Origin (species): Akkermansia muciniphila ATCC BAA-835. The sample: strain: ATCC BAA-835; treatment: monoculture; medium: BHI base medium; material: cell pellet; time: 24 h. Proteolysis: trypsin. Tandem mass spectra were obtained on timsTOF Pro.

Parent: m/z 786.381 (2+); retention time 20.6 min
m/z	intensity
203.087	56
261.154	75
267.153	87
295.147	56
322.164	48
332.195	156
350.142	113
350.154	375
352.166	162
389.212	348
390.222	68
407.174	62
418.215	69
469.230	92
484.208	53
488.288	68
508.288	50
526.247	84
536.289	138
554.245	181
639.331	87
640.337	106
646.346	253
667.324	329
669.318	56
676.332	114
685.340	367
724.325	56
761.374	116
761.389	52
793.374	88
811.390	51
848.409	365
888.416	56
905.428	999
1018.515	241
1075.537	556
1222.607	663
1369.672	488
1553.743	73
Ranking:
  AMFFGLGSDGTVGANK, very high
PTMs: none
Intensity explained: 85%
Cleavages seen: 12 of 15
Protein match: Pyruvate flavodoxin/ferredoxin oxidoreductase domain protein (Amuc_0799, B2UQ98)
Residues: 433-448
Protein's organism: Akkermansia muciniphila
Order not fixed by the main ion series: A1-M2, G10-T11, N15-K16
Identified fragments: 905.43 [y10] | 1222.61 [y13] | 1075.54 [y12] | 1369.67 [y14] | 350.15 [b3] | 685.34 [y14(2+)] | 848.41 [y9] | 389.21 [y4] | 667.32 [b6] | 646.35 [y7] | 1018.52 [y11] | 554.25 [b5] | 352.17 [int FFG] | 332.20 [y3] | 761.37 [y8] | 676.33 [y14-H2O(2+)] | 793.37 [b8-H2O] | 639.33 [a6] | 526.25 [a5] | 261.15 [y2] | 488.29 [y5] | 203.09 [b2] | 888.42 [y10-NH3] | 811.39 [b8] | 322.16 [a3]